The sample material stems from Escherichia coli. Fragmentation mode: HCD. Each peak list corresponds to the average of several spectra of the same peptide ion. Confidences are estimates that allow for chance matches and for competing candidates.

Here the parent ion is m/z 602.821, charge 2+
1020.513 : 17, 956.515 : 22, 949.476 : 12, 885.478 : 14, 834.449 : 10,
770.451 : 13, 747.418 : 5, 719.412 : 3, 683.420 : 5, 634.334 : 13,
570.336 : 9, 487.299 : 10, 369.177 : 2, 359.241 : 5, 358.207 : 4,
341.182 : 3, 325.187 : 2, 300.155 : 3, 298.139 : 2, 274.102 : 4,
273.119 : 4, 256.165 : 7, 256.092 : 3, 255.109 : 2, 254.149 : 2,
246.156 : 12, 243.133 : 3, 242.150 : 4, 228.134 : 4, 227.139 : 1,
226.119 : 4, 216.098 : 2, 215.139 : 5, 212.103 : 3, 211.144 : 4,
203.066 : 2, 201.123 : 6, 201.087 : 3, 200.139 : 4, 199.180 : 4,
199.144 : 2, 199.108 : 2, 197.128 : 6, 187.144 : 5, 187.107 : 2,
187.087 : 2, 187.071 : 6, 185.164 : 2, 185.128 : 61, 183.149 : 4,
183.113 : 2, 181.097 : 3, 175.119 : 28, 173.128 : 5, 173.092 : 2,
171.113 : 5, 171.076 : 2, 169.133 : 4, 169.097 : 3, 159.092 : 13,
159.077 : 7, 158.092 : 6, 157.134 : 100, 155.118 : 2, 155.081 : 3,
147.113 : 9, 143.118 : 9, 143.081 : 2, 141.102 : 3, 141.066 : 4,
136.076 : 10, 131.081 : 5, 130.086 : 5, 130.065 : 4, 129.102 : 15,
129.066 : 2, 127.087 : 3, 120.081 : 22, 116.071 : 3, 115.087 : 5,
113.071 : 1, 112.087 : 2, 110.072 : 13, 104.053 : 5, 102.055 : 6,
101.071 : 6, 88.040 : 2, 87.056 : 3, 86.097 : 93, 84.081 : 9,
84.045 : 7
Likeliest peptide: ALADSLM[Oxidation]QLAR
Match confidence: 0.99
Modified residues: oxidation on M7; Cleavages seen: 9 of 10; Protein match: Lactose operon repressor (lacI, P03023); Protein positions: 341-351
Ions assigned:
y1 175.12
y2 246.16
y3 359.24
y4 487.30
y5 634.33
y6 747.42
y7 834.45
y8 949.48
y9 1020.51
b2 185.13
b3 256.17
y1-NH3 158.09
y5-CH4SO 570.34
y6-CH4SO 683.42
y7-CH4SO 770.45
y8-CH4SO 885.48
y9-CH4SO 956.52
a2 157.13
int AD-CO 159.08
int SL-CO 173.13
int SL-H2O 183.11
int AD 187.07
int SL 201.12
int DS 203.07
int QL 242.15
int ADS-H2O 256.09
int ADS 274.10
int LAD 300.16
imm Q-NH3 84.05
imm L/I 86.10
imm D 88.04
imm Q 101.07
imm M 104.05
imm R-NH3 112.09